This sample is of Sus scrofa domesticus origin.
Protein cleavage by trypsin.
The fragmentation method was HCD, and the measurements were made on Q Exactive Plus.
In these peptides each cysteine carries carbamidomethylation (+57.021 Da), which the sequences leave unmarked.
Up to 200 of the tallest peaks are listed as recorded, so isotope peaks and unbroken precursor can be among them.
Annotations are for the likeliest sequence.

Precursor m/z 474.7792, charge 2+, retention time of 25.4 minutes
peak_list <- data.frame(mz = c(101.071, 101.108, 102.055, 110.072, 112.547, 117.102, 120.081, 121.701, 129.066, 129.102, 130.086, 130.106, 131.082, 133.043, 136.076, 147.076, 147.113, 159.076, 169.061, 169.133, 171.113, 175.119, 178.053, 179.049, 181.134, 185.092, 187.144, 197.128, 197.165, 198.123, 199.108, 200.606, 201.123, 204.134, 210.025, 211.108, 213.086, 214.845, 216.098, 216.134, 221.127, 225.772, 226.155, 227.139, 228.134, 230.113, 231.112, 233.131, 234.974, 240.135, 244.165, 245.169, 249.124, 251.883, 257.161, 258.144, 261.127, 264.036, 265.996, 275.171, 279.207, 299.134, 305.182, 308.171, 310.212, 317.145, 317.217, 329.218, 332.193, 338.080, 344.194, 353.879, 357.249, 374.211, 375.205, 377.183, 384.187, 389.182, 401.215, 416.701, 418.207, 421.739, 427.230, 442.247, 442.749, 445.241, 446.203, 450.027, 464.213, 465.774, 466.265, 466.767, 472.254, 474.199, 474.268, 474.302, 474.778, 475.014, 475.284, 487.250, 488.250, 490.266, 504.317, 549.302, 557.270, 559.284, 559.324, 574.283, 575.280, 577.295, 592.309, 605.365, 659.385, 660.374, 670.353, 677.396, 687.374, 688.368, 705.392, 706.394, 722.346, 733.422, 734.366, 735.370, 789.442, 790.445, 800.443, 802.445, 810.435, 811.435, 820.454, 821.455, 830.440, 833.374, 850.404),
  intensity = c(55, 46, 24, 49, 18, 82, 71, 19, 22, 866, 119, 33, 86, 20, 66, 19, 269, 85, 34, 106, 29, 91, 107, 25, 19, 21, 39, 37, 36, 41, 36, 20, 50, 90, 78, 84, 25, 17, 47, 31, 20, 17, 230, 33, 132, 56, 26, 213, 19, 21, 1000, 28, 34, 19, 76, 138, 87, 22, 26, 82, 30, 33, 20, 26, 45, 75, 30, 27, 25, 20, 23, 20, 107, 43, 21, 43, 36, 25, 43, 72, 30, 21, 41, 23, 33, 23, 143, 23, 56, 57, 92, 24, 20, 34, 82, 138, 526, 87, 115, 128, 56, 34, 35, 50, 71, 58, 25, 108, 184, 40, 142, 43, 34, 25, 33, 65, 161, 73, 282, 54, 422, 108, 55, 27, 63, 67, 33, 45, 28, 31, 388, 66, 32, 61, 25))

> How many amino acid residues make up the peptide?
Residue count: 8.

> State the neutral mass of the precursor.
Mass (neutral) 947.544 Da, computed as (m/z − 1.00728) × 2.

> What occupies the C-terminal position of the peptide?
Lysine, i.e. K.

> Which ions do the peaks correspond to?
y2 = 244.165, y1-H2O = 129.102, p^2 = 474.778, y7 = 820.454, b6 = 705.392, y1 = 147.113, y2-H2O = 226.155, b5-NH3 = 575.280, b5 = 592.309, y1-NH3 = 130.086, p^2 iso1 = 475.284, y6 = 733.422, y3 = 357.249, p-NH3^2 = 466.265, internal-SQT = 317.145, b6-NH3 = 688.368, Imm-F = 120.081, y7 iso1 = 821.455, a6 = 677.396, p-H2O^2 = 465.774, internal-SQTF = 464.213, Imm-Q = 101.071, b6 iso1 = 706.394, a1 = 101.108, b7 = 802.445, y5 = 605.365, internal-QTF = 377.183, b2-H2O = 198.123, b4-H2O = 427.230, b2-NH3 = 199.108, y4 = 504.317, internal-QTFL = 490.266, internal-SQT-H2O = 299.134, y2-NH3 = 227.139, y1-H2O iso1 = 130.106, b2 = 216.134, y2 iso1 = 245.169, p-NH3^2 iso1 = 466.767, b4 = 445.241, b3 = 344.194

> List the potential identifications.
KSQTFLPK [99%]

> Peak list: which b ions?
b2, b3, b4, b5, b6 and b7.

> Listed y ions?
y1, y2, y3, y4, y5, y6 and y7.